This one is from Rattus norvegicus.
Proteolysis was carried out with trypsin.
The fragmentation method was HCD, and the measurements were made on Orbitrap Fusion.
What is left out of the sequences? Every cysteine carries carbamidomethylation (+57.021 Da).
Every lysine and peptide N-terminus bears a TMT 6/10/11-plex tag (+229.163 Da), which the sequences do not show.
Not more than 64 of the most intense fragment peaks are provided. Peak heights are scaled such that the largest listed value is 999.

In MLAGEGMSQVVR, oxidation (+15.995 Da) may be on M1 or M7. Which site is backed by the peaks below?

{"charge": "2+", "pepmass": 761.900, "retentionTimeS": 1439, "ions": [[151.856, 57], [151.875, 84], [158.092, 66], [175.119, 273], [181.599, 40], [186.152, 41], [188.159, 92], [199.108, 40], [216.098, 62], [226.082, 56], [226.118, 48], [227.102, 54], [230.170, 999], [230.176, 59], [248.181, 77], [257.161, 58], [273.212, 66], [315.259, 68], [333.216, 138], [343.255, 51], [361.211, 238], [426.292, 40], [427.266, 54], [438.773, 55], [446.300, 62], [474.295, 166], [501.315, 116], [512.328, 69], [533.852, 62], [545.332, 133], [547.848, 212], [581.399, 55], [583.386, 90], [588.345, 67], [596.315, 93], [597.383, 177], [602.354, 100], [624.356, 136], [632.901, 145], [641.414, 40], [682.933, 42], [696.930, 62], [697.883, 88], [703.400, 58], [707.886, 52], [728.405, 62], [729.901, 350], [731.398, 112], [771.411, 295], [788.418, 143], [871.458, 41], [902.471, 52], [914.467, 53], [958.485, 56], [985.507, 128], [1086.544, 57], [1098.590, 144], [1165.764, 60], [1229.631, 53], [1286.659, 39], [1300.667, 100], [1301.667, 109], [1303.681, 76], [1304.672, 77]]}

Checked against b1 at 361.211, b2 at 474.295 and b6 at 788.418: M7 fits, no fit for M1. The site turns out to be M7: MLAGEGM(ox)SQVVR.

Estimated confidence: 99%
Explained peaks:
158.09 y1-17
175.12 y1
230.17 intact tag
257.16 y2-17
333.22 a1
361.21 b1
446.30 a2
474.30 b2
501.32 y4
545.33 b3
588.35 y5
602.35 b4
703.40 a5
728.41 y7-64
729.90 parent-64(2+)
731.40 b5
788.42 b6
871.46 b7-64
914.47 y9-64
958.49 b8-64
985.51 y10-64
1086.54 b9-64
1098.59 y11-64